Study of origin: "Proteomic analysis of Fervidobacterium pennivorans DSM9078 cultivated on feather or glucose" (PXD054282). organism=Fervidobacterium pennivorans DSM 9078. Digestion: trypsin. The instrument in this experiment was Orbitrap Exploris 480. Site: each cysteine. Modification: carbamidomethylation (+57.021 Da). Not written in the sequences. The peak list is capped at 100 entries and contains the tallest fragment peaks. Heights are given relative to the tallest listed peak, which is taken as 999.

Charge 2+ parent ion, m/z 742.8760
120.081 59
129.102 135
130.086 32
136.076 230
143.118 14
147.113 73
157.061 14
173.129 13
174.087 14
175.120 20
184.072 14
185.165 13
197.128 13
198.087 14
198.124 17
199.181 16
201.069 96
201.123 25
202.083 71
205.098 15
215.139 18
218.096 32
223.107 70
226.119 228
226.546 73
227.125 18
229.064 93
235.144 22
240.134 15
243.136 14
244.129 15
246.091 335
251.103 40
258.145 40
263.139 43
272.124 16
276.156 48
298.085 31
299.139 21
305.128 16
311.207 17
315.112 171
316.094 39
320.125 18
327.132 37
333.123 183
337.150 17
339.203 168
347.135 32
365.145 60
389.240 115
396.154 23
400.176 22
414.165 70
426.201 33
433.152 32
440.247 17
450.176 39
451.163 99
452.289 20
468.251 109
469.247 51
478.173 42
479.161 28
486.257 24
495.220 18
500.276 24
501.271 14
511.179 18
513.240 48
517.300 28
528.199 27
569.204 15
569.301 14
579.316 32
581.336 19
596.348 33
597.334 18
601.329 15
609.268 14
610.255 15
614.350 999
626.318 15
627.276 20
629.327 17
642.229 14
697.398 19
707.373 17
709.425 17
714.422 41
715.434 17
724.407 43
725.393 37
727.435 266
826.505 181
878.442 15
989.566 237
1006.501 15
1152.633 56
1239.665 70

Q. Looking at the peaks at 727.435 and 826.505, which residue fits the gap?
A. Measured gap 99.070 versus residue mass 99.068: a match to valine (V).

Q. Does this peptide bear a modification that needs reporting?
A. Modifications to report: none.

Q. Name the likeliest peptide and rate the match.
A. MNSYYVIPQIEK [very strong, 99%]

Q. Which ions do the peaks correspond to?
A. 614.350 y5+, 246.091 b2+, 727.435 y6+, 989.566 y8+, 136.076 imm Y, 226.119 PQ internal, 333.123 b3+, 826.505 y7+, 315.112 b3-H2O+, 339.203 IPQ internal, 129.102 y1-H2O+, 389.240 y3+, 229.064 b2-NH3+, 147.113 y1+, 202.083 NS internal, 223.107 SY-CO internal, 414.165 SYY internal, 1239.665 y10+, 365.145 NSY internal, 1152.633 y9+, 276.156 y2+, 263.139 YV internal, 478.173 b4-H2O+, 251.103 SY internal, 258.145 y2-H2O+, 316.094 b3-NH3+, 327.132 YY internal, 426.201 YYV internal, 130.086 y1-NH3+, 218.096 a2+, 347.135 NSY-H2O internal, 479.161 b4-NH3+, 517.300 y4+, 500.276 y4-NH3+, 396.154 SYY-H2O internal, 235.144 YV-CO internal, 299.139 YY-CO internal, 452.289 IPQI internal, 215.139 IE-CO internal, 198.124 PQ-CO internal, 709.425 y6-H2O+, 305.128 a3+, 243.136 IE internal, 174.087 NS-CO internal, 184.072 NS-H2O internal, 642.229 b5-NH3+

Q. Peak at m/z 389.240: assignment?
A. m/z 389.240 represents y3+, namely the last 3 residues (IEK), charge 1+.

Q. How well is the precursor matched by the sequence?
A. Theory gives m/z 742.8763; the error is then -0.4 ppm.

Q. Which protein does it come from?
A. Glycine--tRNA ligase beta subunit (glyS, H9UCQ5), residues 203 to 214.